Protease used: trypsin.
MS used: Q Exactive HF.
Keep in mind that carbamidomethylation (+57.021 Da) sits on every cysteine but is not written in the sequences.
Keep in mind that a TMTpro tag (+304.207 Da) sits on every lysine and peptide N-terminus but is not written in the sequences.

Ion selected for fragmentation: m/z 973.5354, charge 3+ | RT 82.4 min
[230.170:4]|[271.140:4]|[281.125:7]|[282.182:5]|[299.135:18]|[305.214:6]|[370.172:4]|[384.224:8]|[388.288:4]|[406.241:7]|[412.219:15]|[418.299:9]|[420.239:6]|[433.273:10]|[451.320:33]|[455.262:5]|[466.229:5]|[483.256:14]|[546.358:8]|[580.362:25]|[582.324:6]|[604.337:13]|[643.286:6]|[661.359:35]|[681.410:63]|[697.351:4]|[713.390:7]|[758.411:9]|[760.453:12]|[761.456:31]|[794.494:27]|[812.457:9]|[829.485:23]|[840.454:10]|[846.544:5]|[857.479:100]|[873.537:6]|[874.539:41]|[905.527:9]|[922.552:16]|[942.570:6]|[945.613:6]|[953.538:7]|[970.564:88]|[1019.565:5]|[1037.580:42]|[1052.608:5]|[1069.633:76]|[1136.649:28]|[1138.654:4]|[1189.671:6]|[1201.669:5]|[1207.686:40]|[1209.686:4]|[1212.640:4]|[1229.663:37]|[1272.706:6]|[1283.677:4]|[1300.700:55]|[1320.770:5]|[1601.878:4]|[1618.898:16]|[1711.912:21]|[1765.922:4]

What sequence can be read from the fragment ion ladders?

Converting the precursor at m/z 973.5354 (3+) to neutral mass gives 2917.584 Da.

We read the y series from the C-terminus, starting from water plus a proton (19.018):
y1 451.320: +432.302 = K(+304.21)
y2 580.362: +129.042 = E
y3 681.410: +101.048 = T
y4 794.494: +113.084 = L/I
y5 922.552: +128.058 = Q
y6 1037.580: +115.028 = D
y7 1136.649: +99.069 = V
y8 1207.686: +71.037 = A
y9 1320.770: +113.084 = L/I
y? 1618.898: +298.128 = a gap that this step does not resolve
End of the y ladder to MH+: 1299.69 = a gap that this step does not resolve

b ions, from the N-terminus, starting at a proton (1.007):
b1 433.273: +432.266 = Q with the terminal +304.21
b3 604.337: +171.064 = a gap that could be G + N
b4 661.359: +57.022 = G
b5 758.411: +97.052 = P
b6 857.479: +99.068 = V
b7 970.564: +113.085 = L/I
b8 1069.633: +99.069 = V
b9 1229.663: +160.030 = C(+57.02)
b10 1300.700: +71.037 = A
b? 1711.912: +411.212 = a gap that this step does not resolve

The steps fix Q{171.064}GPVLVCA{298.128}LAVDQLTEK, where a mass stands for residues that they leave open. Leu and Ile weigh the same, so both are written L.

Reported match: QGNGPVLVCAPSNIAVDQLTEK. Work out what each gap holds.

- GN: calculated 171.064, observed 171.064
- PSN: calculated 298.128, observed 298.128
The peptide's calculated mass is 2917.583 Da.

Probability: 99%
Matched peaks:
int PSN-H2O: 281.125
int PSN: 299.135
cleaved tag: 305.214
int APSN: 370.172
int PSNI: 412.219
b1: 433.273
y1: 451.320
int PSNIA: 483.256
y2: 580.362
int PSNIAV: 582.324
b3: 604.337
b4: 661.359
y3: 681.410
b5: 758.411
y4: 794.494
a6: 829.485
b6-NH3: 840.454
b6: 857.479
y5-NH3: 905.527
y5: 922.552
a7: 942.570
b7-NH3: 953.538
b7: 970.564
y6-H2O: 1019.565
y6: 1037.580
b8-NH3: 1052.608
b8: 1069.633
y7: 1136.649
y8-H2O: 1189.671
a9: 1201.669
y8: 1207.686
b9-NH3: 1212.640
b9: 1229.663
a10: 1272.706
b10-NH3: 1283.677
b10: 1300.700
y9: 1320.770
y12-NH3: 1601.878
y12: 1618.898
b14: 1711.912
b15-NH3: 1765.922